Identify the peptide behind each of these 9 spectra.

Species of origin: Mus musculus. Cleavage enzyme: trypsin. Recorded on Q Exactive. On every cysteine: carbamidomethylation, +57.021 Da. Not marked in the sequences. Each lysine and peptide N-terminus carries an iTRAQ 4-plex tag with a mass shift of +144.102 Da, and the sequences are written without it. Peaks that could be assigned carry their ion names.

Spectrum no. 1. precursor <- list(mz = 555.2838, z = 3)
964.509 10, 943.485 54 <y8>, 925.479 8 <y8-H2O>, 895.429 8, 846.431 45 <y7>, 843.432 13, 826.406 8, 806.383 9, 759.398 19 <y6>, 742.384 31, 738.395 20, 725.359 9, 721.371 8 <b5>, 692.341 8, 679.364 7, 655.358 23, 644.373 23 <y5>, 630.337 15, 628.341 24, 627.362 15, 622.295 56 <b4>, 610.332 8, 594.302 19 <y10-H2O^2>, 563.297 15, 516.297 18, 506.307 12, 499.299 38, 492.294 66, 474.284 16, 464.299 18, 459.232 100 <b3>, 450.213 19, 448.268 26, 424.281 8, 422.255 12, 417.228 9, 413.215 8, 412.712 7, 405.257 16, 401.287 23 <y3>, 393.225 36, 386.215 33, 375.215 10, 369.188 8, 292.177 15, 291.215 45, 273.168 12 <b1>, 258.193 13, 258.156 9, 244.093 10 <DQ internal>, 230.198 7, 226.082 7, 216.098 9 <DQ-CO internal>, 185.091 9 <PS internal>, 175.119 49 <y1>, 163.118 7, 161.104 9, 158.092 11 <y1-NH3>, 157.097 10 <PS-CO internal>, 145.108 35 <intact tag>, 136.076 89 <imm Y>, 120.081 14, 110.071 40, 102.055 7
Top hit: QADYVPSDQDLLR [very strong, 99%]
Calculated monoisotopic mass: 1662.8335 Da
Error: -2.4 ppm
Organism: Mus musculus

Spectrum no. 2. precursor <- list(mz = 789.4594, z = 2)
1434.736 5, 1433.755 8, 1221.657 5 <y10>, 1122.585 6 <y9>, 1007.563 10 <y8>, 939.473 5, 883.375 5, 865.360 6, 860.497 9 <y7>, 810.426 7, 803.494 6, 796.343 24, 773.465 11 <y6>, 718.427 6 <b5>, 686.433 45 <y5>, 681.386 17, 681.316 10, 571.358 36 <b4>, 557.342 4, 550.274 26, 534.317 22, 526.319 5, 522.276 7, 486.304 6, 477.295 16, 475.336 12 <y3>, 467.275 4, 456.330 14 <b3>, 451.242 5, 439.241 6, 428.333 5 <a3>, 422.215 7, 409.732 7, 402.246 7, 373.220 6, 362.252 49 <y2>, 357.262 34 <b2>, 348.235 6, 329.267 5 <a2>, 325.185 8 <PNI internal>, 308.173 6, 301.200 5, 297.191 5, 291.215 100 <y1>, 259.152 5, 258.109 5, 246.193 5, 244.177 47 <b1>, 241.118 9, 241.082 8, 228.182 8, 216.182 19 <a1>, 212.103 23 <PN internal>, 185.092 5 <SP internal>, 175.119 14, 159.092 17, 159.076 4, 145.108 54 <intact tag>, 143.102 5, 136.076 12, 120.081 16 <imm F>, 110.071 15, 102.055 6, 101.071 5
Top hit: VIVDFSSPNIAK [very strong, 99%]
Calculated monoisotopic mass: 1576.9068 Da
Error: -1.6 ppm
Organism: Mus musculus

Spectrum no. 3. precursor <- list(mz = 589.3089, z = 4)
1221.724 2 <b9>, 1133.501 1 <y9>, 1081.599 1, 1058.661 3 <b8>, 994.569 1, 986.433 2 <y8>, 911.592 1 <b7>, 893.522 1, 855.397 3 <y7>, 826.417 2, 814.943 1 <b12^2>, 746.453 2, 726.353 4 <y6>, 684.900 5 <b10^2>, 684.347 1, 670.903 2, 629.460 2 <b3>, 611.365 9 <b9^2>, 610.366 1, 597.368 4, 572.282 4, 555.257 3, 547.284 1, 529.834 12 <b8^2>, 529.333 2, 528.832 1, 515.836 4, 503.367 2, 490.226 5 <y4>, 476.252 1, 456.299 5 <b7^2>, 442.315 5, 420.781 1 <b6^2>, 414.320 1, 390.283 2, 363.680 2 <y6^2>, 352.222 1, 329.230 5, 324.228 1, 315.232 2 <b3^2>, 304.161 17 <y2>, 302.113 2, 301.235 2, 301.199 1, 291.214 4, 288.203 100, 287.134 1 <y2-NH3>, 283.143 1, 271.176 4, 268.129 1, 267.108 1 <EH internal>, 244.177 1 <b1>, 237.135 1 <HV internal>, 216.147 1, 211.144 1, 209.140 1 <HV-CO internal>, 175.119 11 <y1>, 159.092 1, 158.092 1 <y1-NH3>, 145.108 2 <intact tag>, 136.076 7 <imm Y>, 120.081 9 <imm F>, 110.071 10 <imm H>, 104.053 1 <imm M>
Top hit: VLKPGGAFYFMEHVADER [very strong, 99%]
Calculated monoisotopic mass: 2353.2133 Da
Error: -2.9 ppm
Organism: Mus musculus

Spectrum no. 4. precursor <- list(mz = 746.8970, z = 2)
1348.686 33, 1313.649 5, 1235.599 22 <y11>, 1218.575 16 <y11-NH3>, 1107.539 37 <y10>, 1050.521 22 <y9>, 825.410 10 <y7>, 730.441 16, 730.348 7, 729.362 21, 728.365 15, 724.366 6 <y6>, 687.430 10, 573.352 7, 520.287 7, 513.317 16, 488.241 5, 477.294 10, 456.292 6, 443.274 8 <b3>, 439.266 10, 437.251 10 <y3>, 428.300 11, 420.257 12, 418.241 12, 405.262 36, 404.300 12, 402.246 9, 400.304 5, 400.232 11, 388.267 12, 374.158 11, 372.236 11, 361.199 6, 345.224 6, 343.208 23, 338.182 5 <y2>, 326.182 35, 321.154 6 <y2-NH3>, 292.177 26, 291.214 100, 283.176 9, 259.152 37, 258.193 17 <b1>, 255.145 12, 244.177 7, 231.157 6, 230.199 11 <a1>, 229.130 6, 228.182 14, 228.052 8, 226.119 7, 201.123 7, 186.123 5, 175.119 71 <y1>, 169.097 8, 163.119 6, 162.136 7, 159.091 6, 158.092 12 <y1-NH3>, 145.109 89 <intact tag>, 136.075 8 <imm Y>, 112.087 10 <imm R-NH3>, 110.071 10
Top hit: LQGPQTSAEVYR [very strong, 99%]
Calculated monoisotopic mass: 1491.7803 Da
Error: -0.6 ppm
Organism: Mus musculus

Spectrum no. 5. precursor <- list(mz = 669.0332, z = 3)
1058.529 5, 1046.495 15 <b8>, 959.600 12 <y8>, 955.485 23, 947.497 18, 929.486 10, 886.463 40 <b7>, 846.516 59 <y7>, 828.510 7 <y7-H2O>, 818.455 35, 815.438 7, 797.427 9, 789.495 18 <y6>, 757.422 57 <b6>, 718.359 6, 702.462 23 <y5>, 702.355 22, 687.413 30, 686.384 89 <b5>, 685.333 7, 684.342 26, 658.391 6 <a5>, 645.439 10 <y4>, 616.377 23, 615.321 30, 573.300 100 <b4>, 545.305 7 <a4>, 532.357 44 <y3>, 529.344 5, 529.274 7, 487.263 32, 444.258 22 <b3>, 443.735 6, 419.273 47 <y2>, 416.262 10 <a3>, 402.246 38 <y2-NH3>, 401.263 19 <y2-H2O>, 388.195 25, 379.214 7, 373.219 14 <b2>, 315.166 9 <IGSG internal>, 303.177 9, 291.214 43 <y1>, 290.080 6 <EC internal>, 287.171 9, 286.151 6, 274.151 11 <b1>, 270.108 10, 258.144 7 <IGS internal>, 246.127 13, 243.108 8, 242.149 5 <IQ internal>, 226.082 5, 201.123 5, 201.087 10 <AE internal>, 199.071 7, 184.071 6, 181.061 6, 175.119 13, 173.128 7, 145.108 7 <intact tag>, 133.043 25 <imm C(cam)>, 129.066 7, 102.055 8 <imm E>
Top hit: EVAELAECIGSGLIQK [very strong, 99%]
Calculated monoisotopic mass: 2004.0805 Da
Error: -1.4 ppm
Organism: Mus musculus

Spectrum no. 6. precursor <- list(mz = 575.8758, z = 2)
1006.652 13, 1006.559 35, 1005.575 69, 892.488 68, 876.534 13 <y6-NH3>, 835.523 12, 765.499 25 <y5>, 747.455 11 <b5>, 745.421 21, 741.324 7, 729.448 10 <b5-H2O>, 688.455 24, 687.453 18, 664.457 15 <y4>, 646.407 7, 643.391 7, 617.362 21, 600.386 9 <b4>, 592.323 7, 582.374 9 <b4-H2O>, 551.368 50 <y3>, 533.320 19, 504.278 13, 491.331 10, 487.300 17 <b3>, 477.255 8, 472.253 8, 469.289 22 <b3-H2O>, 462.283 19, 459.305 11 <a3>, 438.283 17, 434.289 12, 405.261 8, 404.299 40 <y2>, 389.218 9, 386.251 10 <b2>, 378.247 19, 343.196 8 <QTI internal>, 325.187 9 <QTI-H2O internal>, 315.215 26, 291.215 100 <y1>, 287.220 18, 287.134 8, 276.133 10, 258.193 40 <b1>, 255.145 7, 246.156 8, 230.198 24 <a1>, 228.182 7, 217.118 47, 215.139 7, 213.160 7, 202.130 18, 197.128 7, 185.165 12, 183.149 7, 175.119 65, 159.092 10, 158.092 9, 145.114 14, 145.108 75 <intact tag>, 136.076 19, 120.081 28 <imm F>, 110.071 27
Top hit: LQTIFLK [very strong, 99%]
Calculated monoisotopic mass: 1149.7365 Da
Error: +0.5 ppm
Organism: Mus musculus

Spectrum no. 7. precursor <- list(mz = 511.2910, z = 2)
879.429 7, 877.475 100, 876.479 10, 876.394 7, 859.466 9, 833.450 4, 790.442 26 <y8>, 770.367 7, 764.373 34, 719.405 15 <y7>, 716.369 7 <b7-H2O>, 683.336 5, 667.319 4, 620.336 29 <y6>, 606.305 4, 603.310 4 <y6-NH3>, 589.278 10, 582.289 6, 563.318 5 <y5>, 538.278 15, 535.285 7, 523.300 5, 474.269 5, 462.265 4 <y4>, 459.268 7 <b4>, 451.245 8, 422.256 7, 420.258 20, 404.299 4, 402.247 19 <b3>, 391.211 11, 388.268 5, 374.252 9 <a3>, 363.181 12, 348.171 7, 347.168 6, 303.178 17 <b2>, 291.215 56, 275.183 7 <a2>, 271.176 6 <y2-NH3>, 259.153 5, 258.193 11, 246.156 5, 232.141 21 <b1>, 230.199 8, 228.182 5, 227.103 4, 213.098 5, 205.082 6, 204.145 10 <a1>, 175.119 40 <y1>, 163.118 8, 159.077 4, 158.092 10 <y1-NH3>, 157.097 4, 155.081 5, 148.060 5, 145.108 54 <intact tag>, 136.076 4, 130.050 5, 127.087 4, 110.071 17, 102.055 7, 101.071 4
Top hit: SAVGTSSLR [very strong, 99%]
Calculated monoisotopic mass: 1020.5686 Da
Error: -1.1 ppm
Organism: Mus musculus

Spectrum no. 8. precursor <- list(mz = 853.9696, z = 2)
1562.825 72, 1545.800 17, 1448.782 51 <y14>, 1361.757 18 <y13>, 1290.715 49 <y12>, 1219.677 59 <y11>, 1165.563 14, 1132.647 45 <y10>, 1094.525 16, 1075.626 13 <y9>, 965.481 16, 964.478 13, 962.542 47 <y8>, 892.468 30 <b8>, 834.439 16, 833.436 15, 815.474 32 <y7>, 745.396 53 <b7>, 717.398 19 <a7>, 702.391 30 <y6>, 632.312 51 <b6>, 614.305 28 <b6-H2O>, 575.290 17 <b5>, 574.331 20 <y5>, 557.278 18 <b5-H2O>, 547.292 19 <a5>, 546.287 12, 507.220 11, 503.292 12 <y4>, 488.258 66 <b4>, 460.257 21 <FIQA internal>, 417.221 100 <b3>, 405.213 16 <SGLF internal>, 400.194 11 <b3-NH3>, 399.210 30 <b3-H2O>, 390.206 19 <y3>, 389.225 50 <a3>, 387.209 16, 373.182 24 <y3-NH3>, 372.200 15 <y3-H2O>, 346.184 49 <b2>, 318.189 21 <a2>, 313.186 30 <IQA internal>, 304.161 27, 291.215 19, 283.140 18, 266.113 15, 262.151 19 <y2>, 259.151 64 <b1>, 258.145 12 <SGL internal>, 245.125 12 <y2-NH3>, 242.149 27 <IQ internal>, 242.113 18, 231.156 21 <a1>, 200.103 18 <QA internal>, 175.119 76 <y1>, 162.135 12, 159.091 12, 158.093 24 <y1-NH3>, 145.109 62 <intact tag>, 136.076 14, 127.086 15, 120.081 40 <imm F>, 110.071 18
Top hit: NSAASGLFIQAIQSR [very strong, 99%]
Calculated monoisotopic mass: 1705.9233 Da
Error: +0.8 ppm
Organism: Mus musculus

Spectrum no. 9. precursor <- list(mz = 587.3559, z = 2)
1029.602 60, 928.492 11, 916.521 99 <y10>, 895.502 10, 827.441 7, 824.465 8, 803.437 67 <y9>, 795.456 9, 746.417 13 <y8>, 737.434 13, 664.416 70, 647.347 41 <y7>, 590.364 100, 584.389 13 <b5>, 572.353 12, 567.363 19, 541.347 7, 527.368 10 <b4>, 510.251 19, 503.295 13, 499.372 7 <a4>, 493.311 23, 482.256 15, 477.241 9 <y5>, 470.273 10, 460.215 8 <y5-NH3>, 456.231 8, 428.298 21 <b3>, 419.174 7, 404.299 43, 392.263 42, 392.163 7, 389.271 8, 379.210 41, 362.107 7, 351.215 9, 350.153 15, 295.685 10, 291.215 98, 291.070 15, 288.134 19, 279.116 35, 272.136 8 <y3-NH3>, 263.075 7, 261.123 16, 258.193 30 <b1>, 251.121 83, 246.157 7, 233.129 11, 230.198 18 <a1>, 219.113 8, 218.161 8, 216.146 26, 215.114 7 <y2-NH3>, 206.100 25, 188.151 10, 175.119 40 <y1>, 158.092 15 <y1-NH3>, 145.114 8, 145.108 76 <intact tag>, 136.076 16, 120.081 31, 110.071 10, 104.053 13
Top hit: ILGVGISTGGR [very strong, 99%]
Calculated monoisotopic mass: 1172.6999 Da
Error: -2.3 ppm
Organism: Mus musculus